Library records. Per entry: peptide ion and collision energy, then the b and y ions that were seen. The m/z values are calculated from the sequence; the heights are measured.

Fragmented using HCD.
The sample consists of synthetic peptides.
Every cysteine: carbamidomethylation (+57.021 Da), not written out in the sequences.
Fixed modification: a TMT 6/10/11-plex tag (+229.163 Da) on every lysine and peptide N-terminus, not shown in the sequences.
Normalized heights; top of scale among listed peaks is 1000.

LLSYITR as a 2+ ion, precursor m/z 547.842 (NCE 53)
1. 175.12:880 = y1
2. 276.17:180 = y2
3. 343.25:990 = b1
4. 389.25:80 = y3
5. 456.34:850 = b2
6. 543.37:1000 = b3
7. 552.31:50 = y4
8. 639.35:70 = y5
9. 706.43:100 = b4
10. 752.43:50 = y6

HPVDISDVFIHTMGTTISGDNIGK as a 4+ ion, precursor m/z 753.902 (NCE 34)
1. 273.69:10 = y3(2+)
2. 339.69:50 = b4(2+)
3. 367.23:130 = b1
4. 376.28:100 = y1
5. 396.23:20 = b5(2+)
6. 433.30:1000 = y2
7. 439.75:20 = b6(2+)
8. 497.26:120 = b7(2+)
9. 546.38:130 = y3
10. 546.80:60 = b8(2+)
11. 563.35:10 = b3
12. 620.33:30 = b9(2+)
13. 660.42:40 = y4
14. 676.87:10 = b10(2+)
15. 678.38:50 = b4
16. 745.40:80 = b11(2+)
17. 775.45:20 = y5
18. 791.46:10 = b5
19. 795.93:60 = b12(2+)
20. 832.47:30 = y6
21. 860.77:20 = b22(3+)
22. 861.45:40 = b13(2+)
23. 889.96:40 = b14(2+)
24. 919.50:40 = y7
25. 940.48:30 = b15(2+)
26. 961.01:10 = y16(2+)
27. 991.01:30 = b16(2+)
28. 993.52:40 = b7
29. 1047.55:20 = b17(2+)
30. 1091.06:10 = b18(2+)
31. 1092.59:20 = b8
32. 1177.09:30 = b20(2+)
33. 1225.63:20 = y21(2+)
34. 1234.11:30 = b21(2+)
35. 1239.66:30 = b9
36. 1352.74:40 = b10

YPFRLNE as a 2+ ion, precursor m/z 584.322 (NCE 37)
1. 148.06:50 = y1
2. 262.10:100 = y2
3. 375.19:30 = y3
4. 393.23:1000 = b1
5. 397.23:320 = b4(2+)
6. 453.77:70 = b5(2+)
7. 490.29:110 = b2
8. 510.80:220 = b6(2+)
9. 637.35:280 = b3
10. 775.41:880 = y6